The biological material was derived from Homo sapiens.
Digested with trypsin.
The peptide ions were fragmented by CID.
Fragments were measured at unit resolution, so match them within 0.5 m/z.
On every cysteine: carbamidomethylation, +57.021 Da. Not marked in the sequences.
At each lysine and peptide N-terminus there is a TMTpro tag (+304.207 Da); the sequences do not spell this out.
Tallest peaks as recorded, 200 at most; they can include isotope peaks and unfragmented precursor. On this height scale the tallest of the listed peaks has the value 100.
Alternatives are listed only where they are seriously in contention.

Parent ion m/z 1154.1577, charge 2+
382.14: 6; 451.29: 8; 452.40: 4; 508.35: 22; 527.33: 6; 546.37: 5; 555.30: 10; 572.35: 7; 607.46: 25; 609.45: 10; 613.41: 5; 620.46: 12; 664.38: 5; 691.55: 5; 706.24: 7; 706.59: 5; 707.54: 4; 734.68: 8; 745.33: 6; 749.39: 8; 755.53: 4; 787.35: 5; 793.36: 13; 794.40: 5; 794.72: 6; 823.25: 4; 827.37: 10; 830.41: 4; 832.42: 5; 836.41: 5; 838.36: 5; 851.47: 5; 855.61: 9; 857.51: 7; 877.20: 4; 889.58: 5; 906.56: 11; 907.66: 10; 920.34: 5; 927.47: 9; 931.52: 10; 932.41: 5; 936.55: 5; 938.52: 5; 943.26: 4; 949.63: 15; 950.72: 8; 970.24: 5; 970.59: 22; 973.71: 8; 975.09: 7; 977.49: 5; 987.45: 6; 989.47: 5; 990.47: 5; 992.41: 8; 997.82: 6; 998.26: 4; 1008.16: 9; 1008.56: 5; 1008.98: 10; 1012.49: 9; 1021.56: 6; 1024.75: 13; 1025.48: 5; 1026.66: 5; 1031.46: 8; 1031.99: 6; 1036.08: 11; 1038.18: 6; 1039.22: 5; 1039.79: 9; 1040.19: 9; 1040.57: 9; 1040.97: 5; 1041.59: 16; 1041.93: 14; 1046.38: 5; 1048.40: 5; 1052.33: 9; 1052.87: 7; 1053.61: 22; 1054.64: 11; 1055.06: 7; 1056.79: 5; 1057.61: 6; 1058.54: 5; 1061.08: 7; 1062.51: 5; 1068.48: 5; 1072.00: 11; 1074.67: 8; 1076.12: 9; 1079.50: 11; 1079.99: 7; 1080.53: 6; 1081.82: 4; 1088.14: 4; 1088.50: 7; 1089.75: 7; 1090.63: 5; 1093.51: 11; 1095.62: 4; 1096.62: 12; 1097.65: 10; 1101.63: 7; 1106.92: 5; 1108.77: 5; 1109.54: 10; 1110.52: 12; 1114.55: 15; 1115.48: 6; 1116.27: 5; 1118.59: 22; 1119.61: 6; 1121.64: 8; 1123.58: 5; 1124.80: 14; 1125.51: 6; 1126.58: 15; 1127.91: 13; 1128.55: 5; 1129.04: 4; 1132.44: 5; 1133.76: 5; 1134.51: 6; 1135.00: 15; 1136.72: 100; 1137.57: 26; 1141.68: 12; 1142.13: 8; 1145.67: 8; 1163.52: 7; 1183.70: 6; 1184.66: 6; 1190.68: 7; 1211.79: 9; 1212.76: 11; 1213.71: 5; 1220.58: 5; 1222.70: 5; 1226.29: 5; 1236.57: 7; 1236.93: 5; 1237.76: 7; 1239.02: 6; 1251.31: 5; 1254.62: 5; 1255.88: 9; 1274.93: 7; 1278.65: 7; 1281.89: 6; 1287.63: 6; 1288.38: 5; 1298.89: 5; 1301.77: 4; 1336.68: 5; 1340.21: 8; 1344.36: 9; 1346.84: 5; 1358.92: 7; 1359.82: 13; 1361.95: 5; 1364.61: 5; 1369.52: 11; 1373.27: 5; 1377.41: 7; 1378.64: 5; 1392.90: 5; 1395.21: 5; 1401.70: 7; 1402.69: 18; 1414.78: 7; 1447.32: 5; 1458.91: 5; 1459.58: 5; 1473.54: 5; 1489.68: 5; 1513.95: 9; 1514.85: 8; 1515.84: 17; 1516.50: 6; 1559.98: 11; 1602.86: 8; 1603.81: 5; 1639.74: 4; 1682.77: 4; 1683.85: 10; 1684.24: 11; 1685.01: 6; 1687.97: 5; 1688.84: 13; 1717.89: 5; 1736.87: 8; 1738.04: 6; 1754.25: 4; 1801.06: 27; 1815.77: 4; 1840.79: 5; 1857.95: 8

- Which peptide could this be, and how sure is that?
  * LSDESIFSAFLSVVGK 0.99

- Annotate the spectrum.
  {"451.29": "y1", "508.35": "y2", "607.46": "y3", "706.59": "y4", "793.36": "y5", "906.56": "y6", "1053.61": "y7", "1124.80": "y8", "1211.79": "y9", "1358.92": "y10", "1687.97": "y13", "620.46": "b3", "749.39": "b4", "836.41": "b5", "949.63": "b6", "1096.62": "b7", "1183.70": "b8", "1254.62": "b9", "1401.70": "b10", "931.52": "b6-H2O", "794.40": "y5 isotope", "932.41": "b6-H2O isotope", "950.72": "b6 isotope", "1054.64": "y7 isotope", "1097.65": "b7 isotope"}